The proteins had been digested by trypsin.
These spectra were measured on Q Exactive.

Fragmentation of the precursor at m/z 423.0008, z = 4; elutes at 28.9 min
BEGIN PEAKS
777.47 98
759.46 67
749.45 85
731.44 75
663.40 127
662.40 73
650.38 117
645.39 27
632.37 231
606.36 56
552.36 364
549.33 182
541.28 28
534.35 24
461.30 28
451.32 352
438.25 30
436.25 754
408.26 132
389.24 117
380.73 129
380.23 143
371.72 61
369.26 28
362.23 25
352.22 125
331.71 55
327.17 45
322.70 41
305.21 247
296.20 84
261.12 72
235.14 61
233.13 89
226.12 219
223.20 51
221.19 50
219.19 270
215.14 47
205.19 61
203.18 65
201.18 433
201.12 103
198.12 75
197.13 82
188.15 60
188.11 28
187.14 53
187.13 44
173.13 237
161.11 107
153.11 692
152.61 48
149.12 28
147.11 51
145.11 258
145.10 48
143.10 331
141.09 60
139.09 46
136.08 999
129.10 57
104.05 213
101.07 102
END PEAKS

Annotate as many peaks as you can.
- Imm-Y, 136.08
- b1, 436.25
- y2, 552.36
- y1, 451.32
- tag ion, 305.21
- internal TV-CO, 173.13
- b3-H2O, 632.37
- internal PQ, 226.12
- Imm-M, 104.05
- b2, 549.33
- y4-H2O++, 380.23
- a1, 408.26
- y4-NH3++, 380.73
- y3-NH3, 663.40
- y4++, 389.24
- b3, 650.38
- internal TV, 201.12
- Imm-Q, 101.07
- y4, 777.47
- b4, 749.45
- internal LT-H2O, 197.13
- internal PQ-CO, 198.12
- b4-H2O, 731.44
- y3-H2O, 662.40
- internal YP, 261.12
- y4-H2O, 759.46
- y3-H2O++, 331.71
- internal LT-CO, 187.14
- internal LT, 215.14
- internal PQT, 327.17
- y2-H2O, 534.35

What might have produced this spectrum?
(itraq8)-MLTVYPQTK(itraq8)
Chance of being right: 0.99

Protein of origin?
Hemoglobin subunit alpha (Q8JH84), residues 33 to 41.

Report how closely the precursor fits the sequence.
The deviation from the calculated m/z of 423.0021 is -3.0 ppm.

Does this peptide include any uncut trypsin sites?
None present.

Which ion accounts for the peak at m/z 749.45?
You are looking at b4 at m/z 749.45, which corresponds to the first 4 residues (MLTV), charge 1+.